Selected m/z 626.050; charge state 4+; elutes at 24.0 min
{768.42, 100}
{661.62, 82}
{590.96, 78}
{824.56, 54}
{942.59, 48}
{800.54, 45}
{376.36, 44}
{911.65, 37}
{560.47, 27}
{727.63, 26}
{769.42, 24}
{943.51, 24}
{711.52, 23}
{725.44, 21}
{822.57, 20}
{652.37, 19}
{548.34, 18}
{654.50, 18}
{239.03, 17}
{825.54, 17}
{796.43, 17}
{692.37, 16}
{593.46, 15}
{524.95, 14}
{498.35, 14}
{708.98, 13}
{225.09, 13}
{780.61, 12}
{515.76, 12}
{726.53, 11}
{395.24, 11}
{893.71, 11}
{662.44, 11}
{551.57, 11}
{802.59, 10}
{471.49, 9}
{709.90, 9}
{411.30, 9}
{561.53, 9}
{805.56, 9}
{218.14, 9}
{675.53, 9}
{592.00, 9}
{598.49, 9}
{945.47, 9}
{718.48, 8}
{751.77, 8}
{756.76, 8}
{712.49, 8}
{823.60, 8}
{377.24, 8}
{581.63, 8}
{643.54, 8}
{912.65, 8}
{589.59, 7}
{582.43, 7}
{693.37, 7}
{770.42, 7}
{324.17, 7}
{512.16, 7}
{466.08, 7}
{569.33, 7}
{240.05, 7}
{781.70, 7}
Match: VVGRLEAVSHASDTHC[Propionamide]GYGDSAAK
Estimated confidence: likely, 75%
Also possible: another sequence or form [unlikely, 25%]
Measured neutral mass: 2500.171 Da
Fragment annotation: y2 (218.14); y4 (376.36); y4 iso1 (377.24); b4-NH3 (395.24); y6 (548.34); y11^2 (590.96); b18^3 or b13-H2O^2 (652.37); b6 (654.50); b13^2 (661.62); y7 (711.52); y7 iso1 (712.49); b7 (725.44); b7 iso1 (726.53); y14^2 (727.63); y8 (768.42); y8 iso1 (769.42); b15^2 (780.61); b8 (824.56); b8 iso1 (825.54); b9 (911.65); b9 iso1 (912.65); y9 (942.59); y9 iso1 (943.51)

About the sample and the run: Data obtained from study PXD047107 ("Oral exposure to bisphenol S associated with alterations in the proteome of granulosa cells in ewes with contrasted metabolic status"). Organism(s): Ovis aries. Sample conditions: strain: Ile-de-France; material: granulosa cells from preovulatory follicles; fraction: gel band 2. Proteins were cut into peptides with trypsin. The instrument in this experiment was LTQ Orbitrap Velos. MS2 resolution: low (0.5 m/z tolerance).